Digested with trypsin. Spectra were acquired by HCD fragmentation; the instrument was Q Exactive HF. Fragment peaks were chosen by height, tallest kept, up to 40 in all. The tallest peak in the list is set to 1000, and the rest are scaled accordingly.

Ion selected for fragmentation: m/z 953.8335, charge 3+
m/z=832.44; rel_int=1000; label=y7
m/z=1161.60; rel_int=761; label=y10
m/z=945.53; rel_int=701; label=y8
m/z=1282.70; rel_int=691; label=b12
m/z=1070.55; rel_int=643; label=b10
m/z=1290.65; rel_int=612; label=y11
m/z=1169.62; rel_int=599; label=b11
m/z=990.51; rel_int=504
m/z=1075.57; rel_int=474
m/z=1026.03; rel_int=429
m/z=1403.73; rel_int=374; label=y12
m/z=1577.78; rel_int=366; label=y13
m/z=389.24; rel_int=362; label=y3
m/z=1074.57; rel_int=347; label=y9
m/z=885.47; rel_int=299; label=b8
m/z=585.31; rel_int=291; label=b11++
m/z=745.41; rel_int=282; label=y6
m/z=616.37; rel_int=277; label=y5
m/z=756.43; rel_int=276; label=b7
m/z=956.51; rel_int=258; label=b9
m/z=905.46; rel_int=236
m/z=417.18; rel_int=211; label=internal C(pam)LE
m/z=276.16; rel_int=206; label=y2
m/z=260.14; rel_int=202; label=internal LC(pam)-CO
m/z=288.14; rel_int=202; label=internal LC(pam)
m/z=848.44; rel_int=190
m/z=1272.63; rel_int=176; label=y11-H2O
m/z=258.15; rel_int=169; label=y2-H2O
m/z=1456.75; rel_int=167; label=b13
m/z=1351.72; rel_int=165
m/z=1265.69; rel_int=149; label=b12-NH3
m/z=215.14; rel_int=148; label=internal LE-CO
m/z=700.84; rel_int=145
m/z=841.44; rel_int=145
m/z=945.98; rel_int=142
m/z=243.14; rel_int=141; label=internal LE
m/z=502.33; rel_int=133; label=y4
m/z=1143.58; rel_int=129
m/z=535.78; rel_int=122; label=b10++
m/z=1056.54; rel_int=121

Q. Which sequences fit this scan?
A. KLENTGIEANVLC(pam)LESEISENILEK, highly likely, 90%

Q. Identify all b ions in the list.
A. b7, b8, b9, b10, b11, b12 and b13.

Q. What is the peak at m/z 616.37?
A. The peak at m/z 616.37 is the ion y5, which here means the last 5 residues (NILEK), charge 1+.